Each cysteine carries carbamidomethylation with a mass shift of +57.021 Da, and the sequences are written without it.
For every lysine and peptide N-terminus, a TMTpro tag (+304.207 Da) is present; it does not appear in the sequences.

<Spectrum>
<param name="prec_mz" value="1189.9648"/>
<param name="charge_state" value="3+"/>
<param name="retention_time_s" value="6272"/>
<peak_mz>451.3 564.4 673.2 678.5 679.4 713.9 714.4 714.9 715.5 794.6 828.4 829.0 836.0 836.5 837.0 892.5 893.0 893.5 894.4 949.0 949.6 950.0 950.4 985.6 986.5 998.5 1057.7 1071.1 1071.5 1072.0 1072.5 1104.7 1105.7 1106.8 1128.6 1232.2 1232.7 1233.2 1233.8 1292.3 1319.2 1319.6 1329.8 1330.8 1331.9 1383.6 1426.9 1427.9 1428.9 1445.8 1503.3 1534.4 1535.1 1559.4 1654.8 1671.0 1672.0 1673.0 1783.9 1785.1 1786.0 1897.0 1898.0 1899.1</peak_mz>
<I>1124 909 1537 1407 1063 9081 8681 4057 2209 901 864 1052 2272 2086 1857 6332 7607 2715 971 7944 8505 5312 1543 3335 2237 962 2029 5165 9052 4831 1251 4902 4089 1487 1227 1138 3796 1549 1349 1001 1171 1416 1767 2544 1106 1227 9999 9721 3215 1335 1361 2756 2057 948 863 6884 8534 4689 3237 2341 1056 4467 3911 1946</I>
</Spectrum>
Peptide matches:
#1 ACPSHQ[Deamidated]PDISSGLELPFPPGAPTLDNIK (0.30)
#2 ACPSHQPDISSGLELPFPPGAPTLDN[Deamidated]IK (0.30)
Positional isomers that this scan does not fully resolve.
Ion assignments (top candidate): {"451.3": "y1", "564.4": "y2", "678.5": "y3", "713.9": "y11++", "828.4": "b13++", "836.0": "y13++", "892.5": "y14++", "949.6": "b15++", "998.5": "b16++", "1071.5": "b17++", "1104.7": "y7", "1105.7": "y7 iso1", "1232.7": "y9 or b21++", "1329.8": "y10", "1426.9": "y11", "1427.9": "y11 iso1", "1445.8": "b25++", "1559.4": "b27++", "1671.0": "y13", "1672.0": "y13 iso1", "1783.9": "y14", "1785.1": "y14 iso1"}

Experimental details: The sample originates from Macaca mulatta. Conditions of this sample: run type: fraction series; material: seminal fluid; mixed conditions: pre-THC, moderate THC, heavy THC and post-discontinuation samples plus pooled reference. Digestion: trypsin. The instrument used was Orbitrap Fusion. Fragment tolerance: 0.5 m/z.